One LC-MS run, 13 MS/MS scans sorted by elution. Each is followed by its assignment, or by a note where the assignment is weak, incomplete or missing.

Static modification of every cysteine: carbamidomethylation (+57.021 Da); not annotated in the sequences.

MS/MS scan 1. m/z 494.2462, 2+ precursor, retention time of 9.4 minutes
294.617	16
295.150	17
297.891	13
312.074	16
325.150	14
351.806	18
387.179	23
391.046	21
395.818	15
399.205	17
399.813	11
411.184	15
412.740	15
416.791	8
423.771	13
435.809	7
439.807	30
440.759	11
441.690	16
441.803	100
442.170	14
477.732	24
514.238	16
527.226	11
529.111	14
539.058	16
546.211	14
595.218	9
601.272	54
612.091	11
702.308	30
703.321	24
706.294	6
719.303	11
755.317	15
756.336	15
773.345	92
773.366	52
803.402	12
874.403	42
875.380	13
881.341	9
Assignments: 399.205 -> y3; 514.238 -> y4; 601.272 -> y5; 702.308 -> y6; 773.345 -> y7; 387.179 -> y7²⁺; 874.403 -> y8; 295.150 -> y2-NH3; 756.336 -> y7-NH3
Candidate: ITATSDSHR
Estimated probability: 99%
Lower-ranked matches: none in contention
PTMs: none; Share of listed intensity explained: 34%; Source protein: Phosphoesterase (CCNA_01190, A0A0H3C7I9); Residues: 309-317; Organism: Caulobacter vibrioides; Cleavage: one end was not made by the enzyme

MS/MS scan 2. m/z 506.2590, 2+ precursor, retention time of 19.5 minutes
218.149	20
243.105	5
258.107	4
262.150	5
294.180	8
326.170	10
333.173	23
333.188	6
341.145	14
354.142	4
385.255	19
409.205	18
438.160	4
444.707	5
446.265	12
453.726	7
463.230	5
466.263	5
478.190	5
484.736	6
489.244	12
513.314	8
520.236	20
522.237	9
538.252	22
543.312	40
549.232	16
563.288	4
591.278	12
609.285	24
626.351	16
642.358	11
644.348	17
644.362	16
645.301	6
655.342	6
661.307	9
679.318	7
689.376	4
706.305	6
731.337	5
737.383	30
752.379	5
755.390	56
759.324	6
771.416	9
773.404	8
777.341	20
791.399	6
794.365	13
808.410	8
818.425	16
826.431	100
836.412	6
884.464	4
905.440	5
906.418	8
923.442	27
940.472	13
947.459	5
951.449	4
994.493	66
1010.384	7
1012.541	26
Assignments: -
Candidate: none found

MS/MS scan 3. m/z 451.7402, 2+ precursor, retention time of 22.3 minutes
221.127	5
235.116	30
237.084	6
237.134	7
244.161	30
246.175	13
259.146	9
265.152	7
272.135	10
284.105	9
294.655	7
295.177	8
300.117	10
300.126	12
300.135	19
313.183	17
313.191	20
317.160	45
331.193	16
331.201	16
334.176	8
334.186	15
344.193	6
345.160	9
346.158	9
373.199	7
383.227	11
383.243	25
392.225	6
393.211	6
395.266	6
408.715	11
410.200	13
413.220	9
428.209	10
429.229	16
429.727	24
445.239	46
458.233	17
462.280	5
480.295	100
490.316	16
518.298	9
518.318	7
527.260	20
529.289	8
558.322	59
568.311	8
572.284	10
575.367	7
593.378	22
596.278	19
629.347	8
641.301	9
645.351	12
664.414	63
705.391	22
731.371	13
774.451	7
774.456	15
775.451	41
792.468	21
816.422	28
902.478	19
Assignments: 331.201 -> y3; 445.239 -> y4; 558.322 -> y5; 705.391 -> y6; 345.160 -> b3; 458.233 -> b4; 572.284 -> b5; 313.191 -> y3-H2O; 428.209 -> y4-NH3; 344.193 -> y6-H2O²⁺; 641.301 -> b6-H2O; 317.160 -> a3
Candidate: NT(-18.01)FINSPK
Estimated probability: 90%
Lower-ranked matches: none in contention
PTMs: dehydration on T2; Share of listed intensity explained: 25%; Source protein: Methylenetetrahydrofolate--tRNA-(uracil-5-)-methyltransferase TrmFO (trmFO, Q9A566); Residues: 337-344; Organism: Caulobacter vibrioides

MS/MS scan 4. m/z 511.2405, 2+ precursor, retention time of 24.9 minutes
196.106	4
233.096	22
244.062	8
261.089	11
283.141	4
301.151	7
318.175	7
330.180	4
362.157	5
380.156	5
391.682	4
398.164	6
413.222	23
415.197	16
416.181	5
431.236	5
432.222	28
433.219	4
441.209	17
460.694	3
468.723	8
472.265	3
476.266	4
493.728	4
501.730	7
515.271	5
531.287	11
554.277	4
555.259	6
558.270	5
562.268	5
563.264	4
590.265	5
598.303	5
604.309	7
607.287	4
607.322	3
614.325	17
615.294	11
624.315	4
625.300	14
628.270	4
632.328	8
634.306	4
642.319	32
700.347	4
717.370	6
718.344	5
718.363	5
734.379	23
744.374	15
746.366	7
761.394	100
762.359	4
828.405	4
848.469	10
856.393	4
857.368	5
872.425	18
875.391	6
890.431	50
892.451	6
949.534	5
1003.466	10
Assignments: 318.175 -> y3; 432.222 -> y4; 531.287 -> y5; 614.325 -> y6; 761.394 -> y7; 890.431 -> y8; 261.089 -> b2; 590.265 -> b5; 301.151 -> y3-NH3; 415.197 -> y4-NH3; 744.374 -> y7-NH3; 872.425 -> y8-H2O; 857.368 -> b8-H2O; 233.096 -> a2; 562.268 -> a5; 330.180 -> internal-FT(-18.01)V
Candidate: MEFT(-18.01)VNNGK
Estimated probability: 90%
Lower-ranked matches: none in contention
PTMs: dehydration on T4; Share of listed intensity explained: 49%; Source protein: DNA-directed RNA polymerase subunit alpha (rpoA, B8H4F8); Residues: 144-152; Organism: Caulobacter vibrioides

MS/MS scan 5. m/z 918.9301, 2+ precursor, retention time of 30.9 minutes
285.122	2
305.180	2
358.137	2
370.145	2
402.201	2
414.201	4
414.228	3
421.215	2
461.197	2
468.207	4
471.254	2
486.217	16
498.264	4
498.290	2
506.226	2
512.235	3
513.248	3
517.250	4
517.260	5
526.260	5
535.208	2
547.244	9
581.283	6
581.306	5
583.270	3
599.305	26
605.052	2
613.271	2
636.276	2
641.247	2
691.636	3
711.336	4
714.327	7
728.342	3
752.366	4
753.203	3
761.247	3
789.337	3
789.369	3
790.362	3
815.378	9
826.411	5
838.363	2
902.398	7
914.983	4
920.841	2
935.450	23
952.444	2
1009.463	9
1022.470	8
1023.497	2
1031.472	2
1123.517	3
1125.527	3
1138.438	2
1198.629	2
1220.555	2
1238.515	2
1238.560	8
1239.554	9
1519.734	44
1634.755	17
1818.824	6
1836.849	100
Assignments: 305.180 -> y3; 517.260 -> y5; 935.450 -> y9; 1022.470 -> y10; 1123.517 -> y11; 1238.560 -> y12; 1519.734 -> y15; 1634.755 -> y16; 486.217 -> b5; 599.305 -> b6; 714.327 -> b7; 815.378 -> b8; 902.398 -> b9; 402.201 -> y4-H2O; 1220.555 -> y12-H2O; 468.207 -> b5-H2O; 581.283 -> b6-H2O; 1836.849 -> prec; 1239.554 -> y12 13C
Candidate: TTDPAIDTSPSFSPDGTK
Estimated probability: 99%
Lower-ranked matches: none in contention
PTMs: none; Share of listed intensity explained: 68%; Source protein: Tol-Pal system protein TolB (tolB, Q9A3H4); Residues: 285-302; Organism: Caulobacter vibrioides; Cleavage: one end was not made by the enzyme

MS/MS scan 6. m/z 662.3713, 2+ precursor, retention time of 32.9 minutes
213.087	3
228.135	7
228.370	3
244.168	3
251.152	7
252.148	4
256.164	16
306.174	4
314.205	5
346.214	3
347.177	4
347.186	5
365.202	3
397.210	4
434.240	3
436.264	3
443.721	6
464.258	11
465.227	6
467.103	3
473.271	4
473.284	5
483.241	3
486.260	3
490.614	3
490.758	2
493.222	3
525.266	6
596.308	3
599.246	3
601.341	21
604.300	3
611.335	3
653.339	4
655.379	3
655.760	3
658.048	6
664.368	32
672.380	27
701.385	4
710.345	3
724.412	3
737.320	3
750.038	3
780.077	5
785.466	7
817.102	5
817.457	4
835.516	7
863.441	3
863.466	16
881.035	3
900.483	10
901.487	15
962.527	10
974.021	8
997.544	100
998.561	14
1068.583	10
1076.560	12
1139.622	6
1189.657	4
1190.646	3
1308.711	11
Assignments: 473.284 -> y4; 601.341 -> y5; 672.380 -> y6; 785.466 -> y7; 900.483 -> y8; 997.544 -> y9; 1068.583 -> y10; 1139.622 -> y11; 256.164 -> b3; 490.758 -> y9-NH3²⁺; 213.087 -> internal-PD; 228.135 -> internal-NL; 397.210 -> internal-APDL; 525.266 -> internal-PDLAQ; 596.308 -> internal-PDLAQA
Candidate: LAAAPDLAQANLR
Estimated probability: 99%
Lower-ranked matches: none in contention
PTMs: none; Share of listed intensity explained: 45%; Source protein: Acetylornithine deacetylase (CCNA_03746, A0A0H3CFT4); Residues: 119-131; Organism: Caulobacter vibrioides; Cleavage: one end was not made by the enzyme

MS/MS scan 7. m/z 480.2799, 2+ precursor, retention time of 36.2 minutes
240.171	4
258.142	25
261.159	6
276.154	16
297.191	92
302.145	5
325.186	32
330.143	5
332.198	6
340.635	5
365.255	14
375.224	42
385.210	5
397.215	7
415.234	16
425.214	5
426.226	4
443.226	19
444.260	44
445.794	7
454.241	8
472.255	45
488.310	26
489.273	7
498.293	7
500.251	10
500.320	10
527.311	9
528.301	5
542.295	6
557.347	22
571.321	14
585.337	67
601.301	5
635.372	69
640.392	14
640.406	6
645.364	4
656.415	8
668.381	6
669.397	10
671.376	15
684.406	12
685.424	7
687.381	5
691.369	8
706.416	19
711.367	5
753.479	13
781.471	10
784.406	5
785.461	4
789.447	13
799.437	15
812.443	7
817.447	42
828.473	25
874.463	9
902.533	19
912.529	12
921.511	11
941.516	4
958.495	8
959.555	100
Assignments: 276.154 -> y2; 375.224 -> y3; 488.310 -> y4; 635.372 -> y5; 706.416 -> y6; 789.447 -> y7; 902.533 -> y8; 325.186 -> b4; 472.255 -> b5; 585.337 -> b6; 684.406 -> b7; 258.142 -> y2-H2O; 454.241 -> b5-H2O; 297.191 -> a4; 444.260 -> a5; 557.347 -> a6; 656.415 -> a7; 959.555 -> prec; 332.198 -> internal-AFI; 415.234 -> internal-IT(-18.01)AF; 489.273 -> internal-FIVE
Candidate: GIT(-18.01)AFIVEK
Estimated probability: 45%
Lower-ranked matches: GIT(-18.01)AFLVEK (45%)

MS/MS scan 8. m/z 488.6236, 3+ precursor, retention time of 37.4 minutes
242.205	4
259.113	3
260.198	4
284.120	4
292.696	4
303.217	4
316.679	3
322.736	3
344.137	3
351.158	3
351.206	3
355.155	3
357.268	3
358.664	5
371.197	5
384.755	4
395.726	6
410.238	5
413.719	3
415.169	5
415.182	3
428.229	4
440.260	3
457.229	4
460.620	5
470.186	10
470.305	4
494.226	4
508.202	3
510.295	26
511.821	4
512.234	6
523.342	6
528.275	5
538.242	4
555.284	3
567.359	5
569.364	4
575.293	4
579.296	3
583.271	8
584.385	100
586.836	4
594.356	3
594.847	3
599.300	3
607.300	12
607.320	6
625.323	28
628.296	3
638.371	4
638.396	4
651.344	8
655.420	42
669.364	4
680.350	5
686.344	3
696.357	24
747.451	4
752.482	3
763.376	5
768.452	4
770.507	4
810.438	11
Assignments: 303.217 -> y2; 584.385 -> y5; 292.696 -> y5²⁺; 655.420 -> y6; 384.755 -> y7²⁺; 510.295 -> b5; 625.323 -> b6; 696.357 -> b7; 470.305 -> y4-NH3; 567.359 -> y5-NH3; 638.396 -> y6-NH3; 607.300 -> b6-H2O; 415.182 -> internal-LDDA; 457.229 -> internal-LLDD
Candidate: PALLDDAIAPALKR
Estimated probability: 85%
Lower-ranked matches: other (15%)
PTMs: none; Share of listed intensity explained: 55%; Source protein: NrtR DNA-binding winged helix domain-containing protein (CCNA_01517, A0A0H3C851); Residues: 154-167; Organism: Caulobacter vibrioides

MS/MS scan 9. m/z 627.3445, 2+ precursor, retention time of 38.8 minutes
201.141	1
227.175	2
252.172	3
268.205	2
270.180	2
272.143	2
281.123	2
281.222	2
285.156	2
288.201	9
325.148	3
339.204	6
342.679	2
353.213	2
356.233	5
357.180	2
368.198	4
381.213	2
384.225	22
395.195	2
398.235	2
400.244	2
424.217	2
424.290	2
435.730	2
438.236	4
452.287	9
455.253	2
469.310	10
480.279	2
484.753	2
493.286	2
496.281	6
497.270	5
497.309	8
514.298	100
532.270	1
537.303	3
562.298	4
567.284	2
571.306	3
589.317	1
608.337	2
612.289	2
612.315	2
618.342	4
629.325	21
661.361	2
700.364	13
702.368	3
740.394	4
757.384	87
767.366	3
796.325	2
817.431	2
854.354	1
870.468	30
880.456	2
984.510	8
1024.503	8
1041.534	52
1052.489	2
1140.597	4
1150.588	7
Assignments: 288.201 -> y2; 514.298 -> y4; 629.325 -> y5; 700.364 -> y6; 757.384 -> y7; 870.468 -> y8; 984.510 -> y9; 1041.534 -> y10; 1140.597 -> y11; 270.180 -> b3; 384.225 -> b4; 497.309 -> b5; 740.394 -> b8; 497.270 -> y4-NH3; 1024.503 -> y10-NH3; 562.298 -> y11-NH3²⁺; 252.172 -> b3-H2O; 480.279 -> b5-NH3; 537.303 -> b6-NH3; 608.337 -> b7-NH3; 469.310 -> a5; 618.342 -> prec-H2O²⁺; 285.156 -> internal-GNL
Candidate: LVGNLGADPEIR
Estimated probability: 99%
Lower-ranked matches: none in contention
PTMs: none; Share of listed intensity explained: 79%; Source protein: Single-stranded DNA-binding protein (ssb, Q9A894); Residues: 10-21; Organism: Caulobacter vibrioides; Cleavage: one end was not made by the enzyme

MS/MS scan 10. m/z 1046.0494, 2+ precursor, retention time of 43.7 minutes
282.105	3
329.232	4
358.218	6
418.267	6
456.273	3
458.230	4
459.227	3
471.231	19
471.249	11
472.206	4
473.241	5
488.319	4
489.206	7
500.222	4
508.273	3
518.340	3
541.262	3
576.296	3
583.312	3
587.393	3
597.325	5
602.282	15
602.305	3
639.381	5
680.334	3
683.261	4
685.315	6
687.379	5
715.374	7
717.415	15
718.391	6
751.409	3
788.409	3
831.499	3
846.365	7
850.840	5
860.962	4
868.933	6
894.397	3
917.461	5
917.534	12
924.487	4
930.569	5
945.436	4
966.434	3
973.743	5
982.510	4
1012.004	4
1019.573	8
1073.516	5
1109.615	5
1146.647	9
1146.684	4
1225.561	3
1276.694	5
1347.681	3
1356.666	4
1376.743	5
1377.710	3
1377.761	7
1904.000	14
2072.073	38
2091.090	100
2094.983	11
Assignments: -
Candidate: unidentified

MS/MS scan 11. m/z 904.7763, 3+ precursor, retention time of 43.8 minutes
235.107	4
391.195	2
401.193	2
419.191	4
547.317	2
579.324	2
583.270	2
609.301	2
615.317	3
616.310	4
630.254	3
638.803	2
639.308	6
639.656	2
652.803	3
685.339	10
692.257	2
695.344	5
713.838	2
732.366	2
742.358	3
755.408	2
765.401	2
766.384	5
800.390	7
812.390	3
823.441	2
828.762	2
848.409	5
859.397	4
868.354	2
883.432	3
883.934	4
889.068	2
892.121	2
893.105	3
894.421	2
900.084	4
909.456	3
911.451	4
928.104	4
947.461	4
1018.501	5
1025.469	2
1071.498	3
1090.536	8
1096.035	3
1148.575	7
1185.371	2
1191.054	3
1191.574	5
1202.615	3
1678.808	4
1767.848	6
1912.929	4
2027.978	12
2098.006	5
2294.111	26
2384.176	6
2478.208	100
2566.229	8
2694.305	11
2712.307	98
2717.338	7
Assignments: 615.317 -> y6; 800.390 -> y8; 947.461 -> y9; 1018.501 -> y10; 1202.615 -> y12; 755.408 -> y15²⁺; 2294.111 -> y22; 2478.208 -> y24; 235.107 -> b2; 419.191 -> b4; 859.397 -> b8; 812.390 -> b15²⁺; 883.432 -> b17²⁺; 1912.929 -> b18; 2098.006 -> b20; 2566.229 -> b25; 1090.536 -> y21-NH3²⁺; 2712.307 -> prec; 883.934 -> b17²⁺ 13C
Candidate: FSPSPEDVAWSHAVIAAFNAPENAGK
Estimated probability: 90%
Lower-ranked matches: none in contention
PTMs: none; Share of listed intensity explained: 64%; Source protein: Citrate lyase beta chain/citryl-CoA lyase subunit (CCNA_03774, A0A0H3CCF9); Residues: 235-260; Organism: Caulobacter vibrioides; Cleavage: one end was not made by the enzyme

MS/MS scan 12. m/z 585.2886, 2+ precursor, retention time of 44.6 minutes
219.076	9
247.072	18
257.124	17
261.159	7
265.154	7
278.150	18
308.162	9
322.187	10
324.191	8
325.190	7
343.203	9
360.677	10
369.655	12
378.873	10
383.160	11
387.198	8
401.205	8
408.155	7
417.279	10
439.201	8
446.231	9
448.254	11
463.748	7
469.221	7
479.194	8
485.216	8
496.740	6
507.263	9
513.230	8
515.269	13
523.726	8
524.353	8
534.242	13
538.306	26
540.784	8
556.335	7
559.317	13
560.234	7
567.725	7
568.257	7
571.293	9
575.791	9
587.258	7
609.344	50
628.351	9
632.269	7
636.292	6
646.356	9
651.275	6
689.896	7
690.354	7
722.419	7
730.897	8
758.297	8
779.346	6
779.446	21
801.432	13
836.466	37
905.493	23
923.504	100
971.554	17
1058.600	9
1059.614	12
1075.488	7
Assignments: 278.150 -> y2; 538.306 -> y4; 609.344 -> y5; 722.419 -> y6; 779.446 -> y7; 836.466 -> y8; 923.504 -> y9; 247.072 -> b2; 632.269 -> b7; 779.346 -> b8; 905.493 -> y9-H2O; 219.076 -> a2; 261.159 -> internal-FL
Candidate: N(+0.98)MSGGIAFLMK
Estimated probability: 98%
Lower-ranked matches: none in contention
PTMs: deamidation on N1; Share of listed intensity explained: 42%; Source protein: Dihydrolipoyl dehydrogenase (CCNA_01805, A0A0H3C955); Residues: 93-103; Organism: Caulobacter vibrioides

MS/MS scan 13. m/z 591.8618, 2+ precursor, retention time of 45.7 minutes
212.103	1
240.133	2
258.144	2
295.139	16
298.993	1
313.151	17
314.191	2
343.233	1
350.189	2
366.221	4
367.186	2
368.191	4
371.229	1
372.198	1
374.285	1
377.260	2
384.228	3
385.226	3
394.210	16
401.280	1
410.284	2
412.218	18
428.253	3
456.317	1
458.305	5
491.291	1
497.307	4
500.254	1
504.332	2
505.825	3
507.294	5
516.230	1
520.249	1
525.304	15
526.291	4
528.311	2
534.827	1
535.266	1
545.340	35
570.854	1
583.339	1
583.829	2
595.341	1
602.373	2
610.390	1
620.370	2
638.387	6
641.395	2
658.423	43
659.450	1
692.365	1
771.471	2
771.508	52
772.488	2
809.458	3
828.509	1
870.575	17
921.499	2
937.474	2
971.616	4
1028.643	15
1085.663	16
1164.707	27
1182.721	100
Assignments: 401.280 -> y3; 458.305 -> y4; 545.340 -> y5; 658.423 -> y6; 771.508 -> y7; 870.575 -> y8; 971.616 -> y9; 1028.643 -> y10; 1085.663 -> y11; 212.103 -> b3; 313.151 -> b4; 412.218 -> b5; 525.304 -> b6; 638.387 -> b7; 528.311 -> y5-NH3; 641.395 -> y6-NH3; 505.825 -> y10-H2O²⁺; 534.827 -> y11-NH3²⁺; 295.139 -> b4-H2O; 394.210 -> b5-H2O; 507.294 -> b6-H2O; 620.370 -> b7-H2O; 497.307 -> a6; 610.390 -> a7; 1182.721 -> prec; 240.133 -> internal-GTV-H2O; 258.144 -> internal-GTV; 371.229 -> internal-GTVI
Candidate: PGGTVILSGLLR
Estimated probability: 99%
Lower-ranked matches: none in contention
PTMs: none; Share of listed intensity explained: 81%; Source protein: Ribosomal protein L11 methyltransferase (prmA, Q9A838); Residues: 243-254; Organism: Caulobacter vibrioides; Cleavage: one end was not made by the enzyme

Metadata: Species of origin: Caulobacter vibrioides NA1000. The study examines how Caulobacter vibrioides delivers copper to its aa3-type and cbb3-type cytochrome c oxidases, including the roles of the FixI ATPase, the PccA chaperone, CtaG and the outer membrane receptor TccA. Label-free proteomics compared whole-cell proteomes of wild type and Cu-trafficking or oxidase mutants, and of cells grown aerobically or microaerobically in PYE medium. Experimental condition: strain: NA1000; material: whole cells. Protein cleavage by trypsin. Acquired on timsTOF Pro.